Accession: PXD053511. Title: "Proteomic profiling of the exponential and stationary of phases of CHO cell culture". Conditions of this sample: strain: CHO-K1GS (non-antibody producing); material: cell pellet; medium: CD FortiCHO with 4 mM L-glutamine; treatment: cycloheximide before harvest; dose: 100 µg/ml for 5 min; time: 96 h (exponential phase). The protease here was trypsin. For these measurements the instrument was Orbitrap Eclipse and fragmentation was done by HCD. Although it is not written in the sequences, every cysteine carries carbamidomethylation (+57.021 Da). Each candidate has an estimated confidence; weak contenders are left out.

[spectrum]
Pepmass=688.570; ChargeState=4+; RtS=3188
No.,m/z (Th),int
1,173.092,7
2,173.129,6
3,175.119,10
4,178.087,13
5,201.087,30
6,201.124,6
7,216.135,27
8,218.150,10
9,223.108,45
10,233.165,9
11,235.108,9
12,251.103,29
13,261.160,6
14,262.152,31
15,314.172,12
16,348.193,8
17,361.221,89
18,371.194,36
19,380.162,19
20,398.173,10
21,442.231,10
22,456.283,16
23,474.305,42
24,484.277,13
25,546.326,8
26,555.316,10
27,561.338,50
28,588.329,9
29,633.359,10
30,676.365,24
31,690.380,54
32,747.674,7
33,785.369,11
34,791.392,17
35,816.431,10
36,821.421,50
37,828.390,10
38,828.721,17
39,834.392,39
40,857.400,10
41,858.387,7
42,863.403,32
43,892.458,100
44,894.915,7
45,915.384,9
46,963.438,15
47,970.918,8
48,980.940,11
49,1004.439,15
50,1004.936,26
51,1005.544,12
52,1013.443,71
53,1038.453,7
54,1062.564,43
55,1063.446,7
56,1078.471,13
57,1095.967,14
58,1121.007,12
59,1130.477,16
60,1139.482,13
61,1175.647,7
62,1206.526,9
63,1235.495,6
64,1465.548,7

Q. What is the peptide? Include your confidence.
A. YSFLSKPVDENHQQDGDDDSLVSR, probability 99%

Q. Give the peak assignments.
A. 173.129: internal LS-CO | 175.119: y1 | 201.124: internal LS | 216.135: internal SK | 223.108: a2 | 233.165: internal FL-CO | 235.108: internal SF | 251.103: b2 | 261.160: internal FL | 262.152: y2 | 348.193: internal SFL | 361.221: y3 | 380.162: b3-H2O | 398.173: b3 | 474.305: y4 | 561.338: y5 | 676.365: y6 | 747.674: y20^3 | 785.369: y21^3 | 791.392: y7 | 828.390: b14-H2O^2 | 834.392: y22^3 | 863.403: y23^3 | 894.915: b15^2 | 915.384: y16^2 | 963.438: y9 | 980.940: b17^2 | 1004.439: y18-H2O^2 | 1004.936: y18-NH3^2 | 1013.443: y18^2 | 1038.453: b18^2 | 1078.471: y10 | 1095.967: b19^2 | 1121.007: y20^2 | 1130.477: b20-H2O^2 | 1139.482: b20^2 | 1206.526: y11
Further peaks fit a co-eluting peptide: AEIGIAMGSGTAVAK (2+), giving 201.087: b2 | 218.150: y2 | 314.172: b3 | 371.194: b4 | 484.277: b5 | 546.326: y6 | 555.316: b6 | 633.359: y7 | 690.380: y8 | 821.421: y9 | 892.458: y10 | 1005.544: y11 | 1062.564: y12 | 1175.647: y13